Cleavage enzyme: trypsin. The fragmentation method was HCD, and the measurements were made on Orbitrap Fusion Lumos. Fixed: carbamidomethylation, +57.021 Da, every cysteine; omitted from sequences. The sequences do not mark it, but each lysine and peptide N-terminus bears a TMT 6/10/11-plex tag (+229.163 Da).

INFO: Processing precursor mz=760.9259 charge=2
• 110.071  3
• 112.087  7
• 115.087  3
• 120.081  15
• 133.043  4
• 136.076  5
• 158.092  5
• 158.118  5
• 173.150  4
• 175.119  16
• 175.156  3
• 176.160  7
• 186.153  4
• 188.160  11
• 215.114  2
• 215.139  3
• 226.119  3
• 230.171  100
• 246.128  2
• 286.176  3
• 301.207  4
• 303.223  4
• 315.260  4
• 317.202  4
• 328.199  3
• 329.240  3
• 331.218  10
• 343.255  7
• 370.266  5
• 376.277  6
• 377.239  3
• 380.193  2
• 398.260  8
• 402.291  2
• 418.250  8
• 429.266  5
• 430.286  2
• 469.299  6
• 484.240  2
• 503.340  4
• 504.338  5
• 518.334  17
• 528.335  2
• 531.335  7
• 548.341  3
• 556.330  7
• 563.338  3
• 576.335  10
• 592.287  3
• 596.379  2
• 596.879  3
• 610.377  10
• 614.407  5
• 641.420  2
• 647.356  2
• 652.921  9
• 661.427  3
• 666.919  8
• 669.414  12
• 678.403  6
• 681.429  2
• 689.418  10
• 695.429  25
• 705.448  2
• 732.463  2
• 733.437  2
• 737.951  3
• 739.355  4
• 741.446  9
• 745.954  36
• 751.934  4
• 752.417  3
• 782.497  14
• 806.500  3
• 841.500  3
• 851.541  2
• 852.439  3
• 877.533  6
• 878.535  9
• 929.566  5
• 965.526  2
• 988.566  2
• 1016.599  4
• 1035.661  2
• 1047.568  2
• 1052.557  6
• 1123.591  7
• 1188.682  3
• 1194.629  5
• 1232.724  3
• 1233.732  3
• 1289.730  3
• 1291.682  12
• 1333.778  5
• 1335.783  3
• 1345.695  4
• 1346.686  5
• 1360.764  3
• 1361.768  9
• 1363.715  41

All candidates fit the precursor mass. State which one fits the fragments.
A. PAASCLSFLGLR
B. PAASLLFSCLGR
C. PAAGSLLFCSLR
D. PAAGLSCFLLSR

The answer is B.

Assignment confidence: 99%
Marked peaks: 175.119: y1, 592.287: y5, 739.355: y6, 852.439: y7, 965.526: y8, 1052.557: y9, 1123.591: y10, 1194.629: y11, 398.260: b2, 469.299: b3, 556.330: b4, 669.414: b5, 782.497: b6, 929.566: b7, 1016.599: b8, 158.092: y1-NH3, 215.114: y2-NH3, 328.199: y3-NH3, 370.266: a2, 528.335: a4, 641.420: a5, 752.417: precursor-NH3^2, 112.087: imm R-NH3, 120.081: imm F, 133.043: imm C(cam), 230.171: tag ion